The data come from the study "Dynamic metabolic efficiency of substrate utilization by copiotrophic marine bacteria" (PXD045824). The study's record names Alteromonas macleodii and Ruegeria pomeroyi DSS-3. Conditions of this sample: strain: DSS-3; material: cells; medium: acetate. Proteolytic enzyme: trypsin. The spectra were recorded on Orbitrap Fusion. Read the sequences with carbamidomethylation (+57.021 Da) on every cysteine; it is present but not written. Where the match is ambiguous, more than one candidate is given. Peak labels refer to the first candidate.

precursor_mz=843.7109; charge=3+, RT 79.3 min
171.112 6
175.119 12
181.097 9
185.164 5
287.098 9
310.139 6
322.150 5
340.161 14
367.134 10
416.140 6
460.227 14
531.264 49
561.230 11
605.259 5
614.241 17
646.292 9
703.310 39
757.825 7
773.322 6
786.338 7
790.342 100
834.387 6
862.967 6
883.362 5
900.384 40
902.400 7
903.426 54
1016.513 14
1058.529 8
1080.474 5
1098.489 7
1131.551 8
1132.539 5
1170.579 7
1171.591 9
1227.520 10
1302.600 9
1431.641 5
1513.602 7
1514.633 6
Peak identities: 175.119 is y1 +R, 460.227 is y4 +GNN, 531.264 is y5 +A, 646.292 is y6 +D, 703.310 is y7 +G, 790.342 is y8 +S, 903.426 is y9 +L, 1016.513 is y10 +L, 1302.600 is y13 +GND, 1431.641 is y14 +E, 340.161 is b3 +TTH, 786.338 is b7, 900.384 is b8 +N, 1098.489 is b10 +PT, 1227.520 is b11 +E, 1513.602 is b14 +GND, 773.322 is y8-NH3, 322.150 is b3-H2O, 883.362 is b8-NH3, 1080.474 is b10-H2O, 605.259 is b11-H2O++, 287.098 is GND internal, 416.140 is EGND internal, 561.230 is PSDFN internal, 614.241 is PTEGND internal
Interpretation: TTHPSDFNPTEGNDLLSGDAGNNR
Conf.: very strong, 99%
Other possibilities: none in contention
Chemical formula: C103H157N33O42 | Precursor error: -2.2 ppm | Explained intensity: 81% | Cleavages seen: 13 of 23 | Neutral mass: 2528.111 Da | Residues the ladder does not order: T1-H3, P4-F7, P9-T10, G12-D14, G21-N23